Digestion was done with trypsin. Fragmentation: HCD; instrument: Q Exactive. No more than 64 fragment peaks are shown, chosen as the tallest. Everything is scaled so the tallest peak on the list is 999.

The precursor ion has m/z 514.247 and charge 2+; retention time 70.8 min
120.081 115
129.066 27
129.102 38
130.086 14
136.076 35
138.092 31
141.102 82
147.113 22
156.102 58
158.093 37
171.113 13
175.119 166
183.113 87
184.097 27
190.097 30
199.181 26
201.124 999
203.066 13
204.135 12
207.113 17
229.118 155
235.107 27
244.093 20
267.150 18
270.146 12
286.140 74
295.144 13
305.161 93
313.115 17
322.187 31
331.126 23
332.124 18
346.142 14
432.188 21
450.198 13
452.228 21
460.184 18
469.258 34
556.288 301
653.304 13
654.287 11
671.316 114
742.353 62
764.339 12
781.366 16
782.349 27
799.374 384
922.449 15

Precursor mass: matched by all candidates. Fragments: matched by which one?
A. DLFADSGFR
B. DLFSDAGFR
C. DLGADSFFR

C
In terms of matched b and y ions, the counts are 4 for A, 4 for B and 9 for C.

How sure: 0.99
Peaks accounted for:
m/z 120.081: immonium F
m/z 129.066: internal-GA
m/z 158.093: y1-NH3
m/z 171.113: internal-LG
m/z 175.119: y1
m/z 201.124: a2
m/z 203.066: internal-DS
m/z 207.113: internal-SF-CO
m/z 229.118: b2
m/z 235.107: internal-SF
m/z 244.093: internal-GAD
m/z 267.150: internal-FF-CO
m/z 286.140: b3
m/z 295.144: internal-FF
m/z 305.161: y2-NH3
m/z 322.187: y2
m/z 331.126: internal-GADS
m/z 452.228: y3-NH3
m/z 469.258: y3
m/z 556.288: y4
m/z 653.304: y5-H2O
m/z 654.287: y5-NH3
m/z 671.316: y5
m/z 742.353: y6
m/z 781.366: y7-H2O
m/z 782.349: y7-NH3
m/z 799.374: y7